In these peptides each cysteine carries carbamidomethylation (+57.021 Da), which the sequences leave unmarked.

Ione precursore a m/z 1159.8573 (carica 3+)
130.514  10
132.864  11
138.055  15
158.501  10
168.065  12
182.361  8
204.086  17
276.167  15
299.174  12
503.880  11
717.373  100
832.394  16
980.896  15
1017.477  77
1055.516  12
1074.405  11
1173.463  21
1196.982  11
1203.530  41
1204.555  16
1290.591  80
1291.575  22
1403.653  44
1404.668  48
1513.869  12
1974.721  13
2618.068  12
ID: DSCQGDSGGPLVCNQSLQGIISWGQDPCAITR selected as M+1 - 0.65; else DSCQGDSGGPLVCN(deam)QSLQGIISWGQDPCAITR - 0.10; else DSCQGDSGGPLVCNQSLQ(deam)GIISWGQDPCAITR - 0.05; else DSCQGDSGGPLVCNQ(deam)SLQGIISWGQDPCAITR - 0.05
Protein match: Kallikrein-11 (KLK11, Q9UBX7)
Position in protein: 229-260
Measured neutral mass: 3476.550 Da (M+1 peak)
Marked peaks (first sequence): 717.373 (y6), 1290.591 (y11), 1017.477 (y9), 1404.668 (y12+i), 1403.653 (y12), 1173.463 (b12), 832.394 (y7), 276.167 (y2), 1074.405 (b11)

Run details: The sample derives from Homo sapiens. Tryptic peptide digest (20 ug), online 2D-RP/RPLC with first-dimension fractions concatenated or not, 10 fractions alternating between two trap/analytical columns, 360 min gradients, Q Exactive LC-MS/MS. Experimental condition: fraction: 02. The digest was prepared with trypsin. Fragmentation mode: HCD.